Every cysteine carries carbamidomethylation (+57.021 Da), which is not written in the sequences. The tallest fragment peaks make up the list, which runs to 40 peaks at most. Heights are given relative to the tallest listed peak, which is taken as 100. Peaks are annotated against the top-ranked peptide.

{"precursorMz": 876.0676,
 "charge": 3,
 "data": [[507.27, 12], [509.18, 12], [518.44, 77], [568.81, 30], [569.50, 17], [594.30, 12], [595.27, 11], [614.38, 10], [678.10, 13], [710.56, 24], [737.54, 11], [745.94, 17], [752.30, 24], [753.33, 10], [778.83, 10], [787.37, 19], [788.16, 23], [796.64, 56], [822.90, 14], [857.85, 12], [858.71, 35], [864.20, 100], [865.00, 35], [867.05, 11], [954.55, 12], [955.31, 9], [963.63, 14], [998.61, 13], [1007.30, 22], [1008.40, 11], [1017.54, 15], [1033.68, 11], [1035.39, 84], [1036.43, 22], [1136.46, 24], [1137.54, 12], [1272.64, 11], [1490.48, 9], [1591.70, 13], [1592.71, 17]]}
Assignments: 1035.39 y10, 518.44 y10++, 796.64 b16++, 568.81 y11++, 1136.46 y11, 710.56 b14++, 752.30 y7, 1036.43 y10 13C, 1007.30 y20++, 787.37 b16-H2O++, 745.94 b15++, 963.63 y19++, 678.10 y13++, 1591.70 b16, 594.30 y5, 954.55 y19-H2O++, 1137.54 y11 13C, 507.27 y4, 1272.64 b13, 614.38 b6, 753.33 y7 13C
Best match: ISVQDASGTNNANFATPADGTSGQM[Oxidation]R
Est. probability: 0.90
Lower-ranked matches: none
Modified residues: oxidation on M25 | Calculated monoisotopic mass: 2625.1725 Da | Mass error: +3.2 ppm | Bond coverage: 9 of 25 | Source protein: Extracellular metalloproteinase (M408DRAFT_93800, A0A0C3BBV4) | Organism: Serendipita vermifera | Observed mass: 2625.181 Da | Order taken from the database: I1-A6, G8-N13, P17-D19, G20-T21, G23-R26

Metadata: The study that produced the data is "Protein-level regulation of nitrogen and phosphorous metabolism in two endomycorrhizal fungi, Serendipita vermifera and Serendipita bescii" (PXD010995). The sample is from Serendipita vermifera MAFF 305830. Conditions of this sample: method: 2D LC-MS/MS, LTQ Orbitrap. Digestion enzyme: trypsin. Expect fragment mass errors of up to 0.5 m/z.